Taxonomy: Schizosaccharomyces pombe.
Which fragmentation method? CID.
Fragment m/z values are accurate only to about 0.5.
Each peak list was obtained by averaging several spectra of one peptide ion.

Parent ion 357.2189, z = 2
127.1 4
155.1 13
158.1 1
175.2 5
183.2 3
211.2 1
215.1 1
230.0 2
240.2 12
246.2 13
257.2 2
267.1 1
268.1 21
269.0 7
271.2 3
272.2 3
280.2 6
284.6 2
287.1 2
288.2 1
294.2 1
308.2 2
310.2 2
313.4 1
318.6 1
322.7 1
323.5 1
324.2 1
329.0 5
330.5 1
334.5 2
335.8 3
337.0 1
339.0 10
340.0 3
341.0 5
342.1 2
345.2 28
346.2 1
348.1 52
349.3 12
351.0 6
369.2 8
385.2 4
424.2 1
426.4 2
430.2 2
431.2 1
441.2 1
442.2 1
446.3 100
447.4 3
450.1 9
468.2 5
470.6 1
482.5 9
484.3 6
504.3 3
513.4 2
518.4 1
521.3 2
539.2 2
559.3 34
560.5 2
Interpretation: GPITVAR
Confidence: 0.99
Explained intensity: 68%; Bond coverage: 5 of 6
Fragment ions: 446.3 y4; 348.1 precursor-H2O²⁺; 559.3 y5; 345.2 y3; 268.1 b3; 155.1 b2; 246.2 y2; 240.2 a3; 369.2 b4; 280.2 y5²⁺; 468.2 b5; 175.2 y1; 127.1 a2; 447.4 y4 M+1; 521.3 b6-H2O